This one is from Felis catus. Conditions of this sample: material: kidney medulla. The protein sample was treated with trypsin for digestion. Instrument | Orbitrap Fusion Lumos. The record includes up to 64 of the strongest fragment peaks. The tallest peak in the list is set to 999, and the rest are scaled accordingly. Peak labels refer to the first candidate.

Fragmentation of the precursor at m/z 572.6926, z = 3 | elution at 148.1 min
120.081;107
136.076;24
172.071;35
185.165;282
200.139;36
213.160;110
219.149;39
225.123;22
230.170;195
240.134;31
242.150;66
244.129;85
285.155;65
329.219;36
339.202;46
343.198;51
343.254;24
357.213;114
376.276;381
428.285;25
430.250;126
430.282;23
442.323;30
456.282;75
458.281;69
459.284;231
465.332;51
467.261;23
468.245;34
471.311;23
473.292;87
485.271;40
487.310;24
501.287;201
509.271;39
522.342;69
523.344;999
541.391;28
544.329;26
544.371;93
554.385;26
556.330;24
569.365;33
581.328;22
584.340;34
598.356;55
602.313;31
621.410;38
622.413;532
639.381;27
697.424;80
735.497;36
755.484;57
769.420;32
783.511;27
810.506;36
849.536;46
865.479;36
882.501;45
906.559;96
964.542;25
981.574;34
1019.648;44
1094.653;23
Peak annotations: y1 = 376.28, y2 = 523.34, y3 = 622.41, y4 = 735.50, y5 = 849.54, y6 = 906.56, y7 = 1019.65, b2 = 213.16, b4 = 357.21, b5 = 456.28, b6 = 569.37, b7 = 697.42, b8 = 810.51, b10 = 981.57, b11 = 1094.65, b4-H2O = 339.20, b10-NH3 = 964.54, a2 = 185.17, a4 = 329.22, a5 = 428.29, GN internal = 172.07, LQ internal = 242.15, SGV internal = 244.13, LGN internal = 285.16, immonium F = 120.08, whole tag = 230.17
Best match: VISGVLQLGNIVFK(+229.16) (99%)
Modifications: a TMT 6/10/11-plex tag on K14
Theoretical neutral mass: 1715.0548 Da
Share of listed intensity explained: 66%
Bonds covered: 11 of 13
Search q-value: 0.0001
Protein match: Myosin-9 (MYH9, A0ABI7YXZ1)
Protein positions: 342-355
Protein's organism: Felis catus
Order not fixed by the main ion series: V1-I2, S3-G4